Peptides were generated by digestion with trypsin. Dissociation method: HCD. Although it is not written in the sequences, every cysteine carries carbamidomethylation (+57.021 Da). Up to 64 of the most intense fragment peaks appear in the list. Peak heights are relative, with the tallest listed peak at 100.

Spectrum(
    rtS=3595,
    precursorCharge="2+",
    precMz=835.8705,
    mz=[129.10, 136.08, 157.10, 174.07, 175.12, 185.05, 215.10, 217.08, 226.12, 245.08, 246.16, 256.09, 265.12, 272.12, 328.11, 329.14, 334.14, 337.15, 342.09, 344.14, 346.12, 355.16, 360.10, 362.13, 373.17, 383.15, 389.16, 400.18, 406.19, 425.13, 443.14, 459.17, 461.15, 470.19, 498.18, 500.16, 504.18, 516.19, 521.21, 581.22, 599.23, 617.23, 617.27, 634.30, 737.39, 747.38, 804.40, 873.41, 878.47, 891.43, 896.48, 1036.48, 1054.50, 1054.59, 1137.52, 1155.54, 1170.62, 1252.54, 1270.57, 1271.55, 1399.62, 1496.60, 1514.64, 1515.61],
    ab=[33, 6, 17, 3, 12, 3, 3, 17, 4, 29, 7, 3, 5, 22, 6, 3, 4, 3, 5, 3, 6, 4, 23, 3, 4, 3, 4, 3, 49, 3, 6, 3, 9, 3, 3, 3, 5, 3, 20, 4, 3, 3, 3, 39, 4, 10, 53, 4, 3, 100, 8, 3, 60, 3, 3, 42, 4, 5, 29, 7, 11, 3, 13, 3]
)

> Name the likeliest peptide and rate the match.
GVN[Deamidated]EDTYSGILDCAR
Estimated probability: 0.99

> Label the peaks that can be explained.
- y_8, 891.43
- y_9, 1054.50
- y_7, 804.40
- y_3, 406.19
- y_10, 1155.54
- y_5, 634.30
- a_2, 129.10
- internal N[Deamidated]E, 245.08
- y_11, 1270.57
- internal N[Deamidated]ED, 360.10
- b_3, 272.12
- y_4, 521.21
- internal DT, 217.08
- b_2, 157.10
- y_13, 1514.64
- y_1, 175.12
- y_12, 1399.62
- y_6, 747.38
- internal N[Deamidated]EDT, 461.15
- y_2, 246.16
- internal EDT, 346.12
- imm(Y), 136.08
- internal EDT-H2O, 328.11
- y_4-NH3, 504.18
- internal N[Deamidated]ED-H2O, 342.09
- internal TY, 265.12
- y_3-NH3, 389.16
- internal VN[Deamidated]ED, 459.17
- b_5-H2O, 498.18
- b_6-H2O, 599.23
- b_5, 516.19
- y_5-NH3, 617.27
- b_4-H2O, 383.15
- internal VN[Deamidated], 215.10
- internal VN[Deamidated]E, 344.14

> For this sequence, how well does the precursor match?
theoretical_mz=835.8700; error=+0.6 ppm.

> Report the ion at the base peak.
m/z 891.43 = y_8; the last 8 residues (SGILDCAR), charge 1+.

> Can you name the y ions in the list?
y1, y2, y3, y4, y5, y6, y7, y8, y9, y10, y11, y12 and y13.

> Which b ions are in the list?
b2, b3 and b5.